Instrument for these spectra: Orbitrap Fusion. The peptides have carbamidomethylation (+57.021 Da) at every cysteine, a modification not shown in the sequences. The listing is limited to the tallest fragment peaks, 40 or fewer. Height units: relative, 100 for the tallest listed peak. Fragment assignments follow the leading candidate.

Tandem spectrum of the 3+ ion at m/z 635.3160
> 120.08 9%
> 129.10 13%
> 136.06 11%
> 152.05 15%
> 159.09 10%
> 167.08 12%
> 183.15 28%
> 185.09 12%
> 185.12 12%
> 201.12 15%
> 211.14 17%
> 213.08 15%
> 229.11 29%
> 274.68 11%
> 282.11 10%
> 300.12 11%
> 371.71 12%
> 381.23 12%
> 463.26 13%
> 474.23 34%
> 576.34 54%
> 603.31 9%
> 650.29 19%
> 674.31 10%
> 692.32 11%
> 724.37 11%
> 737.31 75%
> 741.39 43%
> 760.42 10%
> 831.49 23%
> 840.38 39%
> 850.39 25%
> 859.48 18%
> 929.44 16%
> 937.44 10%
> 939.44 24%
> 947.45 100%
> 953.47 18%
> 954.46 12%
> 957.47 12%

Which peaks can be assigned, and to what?
947.45 [y8]; 737.31 [y6]; 576.34 [b5-H3PO4]; 840.38 [b7-H2O]; 474.23 [y8^2]; 183.15 [internal-LP-CO]; 850.39 [y7]; 939.44 [b8-H2O]; 650.29 [y5]; 859.48 [b8-H3PO4]; 211.14 [internal-LP]; 929.44 [y8-H2O]; 201.12 [internal-LS]; 463.26 [b4-H3PO4]; 185.09 [internal-PS]; 167.08 [internal-PS-H2O]; 185.12 [y1]; 957.47 [b8]; 760.42 [b7-H3PO4]; 674.31 [b5]

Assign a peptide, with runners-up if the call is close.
{"R(+10.01)VQS(+79.97)LPSVPLSCAAYR(+10.01)": "99%"}

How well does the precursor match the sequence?
We calculate m/z 635.3169, so the error is -1.5 ppm.